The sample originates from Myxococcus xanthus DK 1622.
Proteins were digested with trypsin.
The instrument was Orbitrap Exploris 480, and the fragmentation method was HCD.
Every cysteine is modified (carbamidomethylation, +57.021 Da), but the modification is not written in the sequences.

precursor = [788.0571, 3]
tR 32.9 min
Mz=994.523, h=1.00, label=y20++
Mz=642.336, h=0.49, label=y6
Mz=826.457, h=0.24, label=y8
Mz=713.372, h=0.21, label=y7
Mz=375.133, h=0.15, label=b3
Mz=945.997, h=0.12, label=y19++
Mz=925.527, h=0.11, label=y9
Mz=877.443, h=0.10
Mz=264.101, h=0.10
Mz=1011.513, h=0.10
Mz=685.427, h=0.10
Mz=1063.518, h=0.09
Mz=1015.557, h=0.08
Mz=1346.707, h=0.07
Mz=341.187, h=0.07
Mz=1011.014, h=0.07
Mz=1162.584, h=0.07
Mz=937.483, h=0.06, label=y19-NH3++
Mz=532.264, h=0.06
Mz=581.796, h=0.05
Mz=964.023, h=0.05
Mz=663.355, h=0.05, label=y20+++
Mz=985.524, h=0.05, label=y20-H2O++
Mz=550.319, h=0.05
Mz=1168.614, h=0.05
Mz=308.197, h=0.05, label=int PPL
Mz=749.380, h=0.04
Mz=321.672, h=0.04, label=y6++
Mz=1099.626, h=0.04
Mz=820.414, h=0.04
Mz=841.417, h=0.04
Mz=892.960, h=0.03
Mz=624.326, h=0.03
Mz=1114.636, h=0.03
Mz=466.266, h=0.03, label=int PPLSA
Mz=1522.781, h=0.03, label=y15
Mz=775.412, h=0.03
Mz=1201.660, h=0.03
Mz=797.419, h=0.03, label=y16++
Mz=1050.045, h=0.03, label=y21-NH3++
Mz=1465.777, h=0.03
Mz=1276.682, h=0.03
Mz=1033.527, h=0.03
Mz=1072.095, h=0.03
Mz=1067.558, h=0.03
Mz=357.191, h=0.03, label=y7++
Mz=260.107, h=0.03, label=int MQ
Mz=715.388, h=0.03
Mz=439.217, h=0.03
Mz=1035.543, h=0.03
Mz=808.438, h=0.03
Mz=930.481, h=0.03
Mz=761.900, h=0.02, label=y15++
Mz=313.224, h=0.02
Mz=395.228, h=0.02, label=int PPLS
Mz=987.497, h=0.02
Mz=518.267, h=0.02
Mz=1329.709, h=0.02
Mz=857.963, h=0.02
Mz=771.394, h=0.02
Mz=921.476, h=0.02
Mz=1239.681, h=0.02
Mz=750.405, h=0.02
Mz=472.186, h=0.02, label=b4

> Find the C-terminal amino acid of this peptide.
Lysine, written K.

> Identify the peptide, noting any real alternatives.
DMQPPLSAGPEAGWVLAPGFHGK - high